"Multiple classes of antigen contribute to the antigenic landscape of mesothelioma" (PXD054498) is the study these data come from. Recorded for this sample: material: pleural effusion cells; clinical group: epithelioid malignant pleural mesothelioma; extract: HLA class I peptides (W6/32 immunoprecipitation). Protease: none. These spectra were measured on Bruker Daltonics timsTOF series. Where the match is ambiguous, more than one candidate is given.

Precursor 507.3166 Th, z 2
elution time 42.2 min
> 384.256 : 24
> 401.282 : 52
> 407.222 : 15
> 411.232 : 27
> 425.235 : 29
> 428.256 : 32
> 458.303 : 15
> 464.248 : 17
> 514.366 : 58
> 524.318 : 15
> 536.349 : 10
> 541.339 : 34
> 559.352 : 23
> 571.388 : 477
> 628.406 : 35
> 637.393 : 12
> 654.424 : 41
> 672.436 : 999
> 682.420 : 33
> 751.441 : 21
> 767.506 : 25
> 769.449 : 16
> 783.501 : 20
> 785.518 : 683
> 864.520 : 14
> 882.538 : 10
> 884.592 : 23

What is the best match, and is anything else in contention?
EVITGIRII
Probability: 0.99

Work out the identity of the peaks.
mz,ion
401.282,y3
514.366,y4
571.388,y5
672.436,y6
785.518,y7
884.592,y8
769.449,b7
882.538,b8
384.256,y3-NH3
654.424,y6-H2O
767.506,y7-H2O
425.235,b4-H2O
751.441,b7-H2O
864.520,b8-H2O
428.256,internal TGIR

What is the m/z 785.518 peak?
The ion y7 gives the peak at m/z 785.518; it corresponds to the last 7 residues (ITGIRII), charge 1+.

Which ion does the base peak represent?
At m/z 672.436: y6, corresponding to the last 6 residues (TGIRII), charge 1+.

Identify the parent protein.
ATP-binding cassette sub-family C member 4 (ABCC4, O15439), residues 278 to 286.